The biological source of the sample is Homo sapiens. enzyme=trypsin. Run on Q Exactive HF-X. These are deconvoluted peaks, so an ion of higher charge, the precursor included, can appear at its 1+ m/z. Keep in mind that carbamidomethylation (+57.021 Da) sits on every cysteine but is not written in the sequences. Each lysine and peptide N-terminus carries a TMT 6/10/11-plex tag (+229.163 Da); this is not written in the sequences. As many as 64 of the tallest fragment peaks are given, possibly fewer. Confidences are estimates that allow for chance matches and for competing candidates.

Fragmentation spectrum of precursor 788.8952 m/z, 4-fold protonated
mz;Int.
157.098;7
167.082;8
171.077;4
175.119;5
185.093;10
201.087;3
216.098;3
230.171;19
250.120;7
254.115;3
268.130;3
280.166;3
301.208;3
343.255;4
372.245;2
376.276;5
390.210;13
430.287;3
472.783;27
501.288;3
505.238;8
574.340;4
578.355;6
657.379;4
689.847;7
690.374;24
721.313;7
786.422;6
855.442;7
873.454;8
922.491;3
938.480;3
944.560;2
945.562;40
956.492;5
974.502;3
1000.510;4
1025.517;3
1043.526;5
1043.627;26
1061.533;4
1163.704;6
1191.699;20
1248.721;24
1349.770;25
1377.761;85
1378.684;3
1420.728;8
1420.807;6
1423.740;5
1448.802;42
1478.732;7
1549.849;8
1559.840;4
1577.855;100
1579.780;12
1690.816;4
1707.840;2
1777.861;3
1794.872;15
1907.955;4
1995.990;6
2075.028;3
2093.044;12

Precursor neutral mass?
3151.552 Da, from (m/z − 1.00728) × 4.

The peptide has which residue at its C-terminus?
The residue is arginine (R).

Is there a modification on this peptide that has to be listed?
No reportable modification.

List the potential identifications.
- LSSGDPSTSPSLSQTTPSKDTDDQSR (prob. 0.99)

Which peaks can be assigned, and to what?
y1 175.119 | cleaved tag 230.171 | b1 343.255 | y3 390.210 | b2 430.287 | y4 505.238 | b4 574.340 | y6 721.313 | b6 786.422 | b7-H2O 855.442 | b7 873.454 | b8-H2O 956.492 | b8 974.502 | b9-H2O 1043.526 | b9 1061.533 | y11 1478.732 | y12 1579.780 | y13-NH3 1690.816 | y13 1707.840 | y14 1794.872 | y15 1907.955 | y17-NH3 2075.028

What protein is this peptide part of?
Protein phosphatase EYA3 (EYA3, Q99504), residues 254 to 279.

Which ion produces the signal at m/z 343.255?
You are looking at b1 at m/z 343.255, which corresponds to the first residue (L), charge 1+.

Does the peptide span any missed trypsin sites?
Missed cleavage count: 1; located after K19.

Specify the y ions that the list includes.
y1, y3, y4, y6, y11, y12, y13, y14 and y15.